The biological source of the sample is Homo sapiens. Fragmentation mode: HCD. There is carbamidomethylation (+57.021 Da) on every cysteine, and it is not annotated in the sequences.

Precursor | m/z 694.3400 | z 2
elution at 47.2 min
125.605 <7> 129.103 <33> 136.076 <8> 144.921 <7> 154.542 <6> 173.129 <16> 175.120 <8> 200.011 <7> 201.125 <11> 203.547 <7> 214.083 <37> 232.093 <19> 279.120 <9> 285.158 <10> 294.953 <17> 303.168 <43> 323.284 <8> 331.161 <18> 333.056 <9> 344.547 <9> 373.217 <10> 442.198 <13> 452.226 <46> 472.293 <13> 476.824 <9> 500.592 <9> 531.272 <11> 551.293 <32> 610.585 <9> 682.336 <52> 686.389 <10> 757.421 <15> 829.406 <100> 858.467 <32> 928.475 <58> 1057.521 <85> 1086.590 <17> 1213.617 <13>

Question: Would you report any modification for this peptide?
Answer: The answer is no.

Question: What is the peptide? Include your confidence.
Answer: SSGVEVFMVYNR
Probability: 0.99

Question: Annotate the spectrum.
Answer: 829.406 y6, 1057.521 y8, 928.475 y7, 682.336 y5, 452.226 y3, 303.168 a4, 214.083 b3-H2O, 551.293 y4, 232.093 b3, 331.161 b4, 1213.617 y10, 442.198 b5-H2O, 279.120 int(FM), 136.076 immonium Y, 175.120 y1

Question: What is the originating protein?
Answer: Protein-arginine deiminase type-1 (PADI1, Q9ULC6), residues 45 to 56.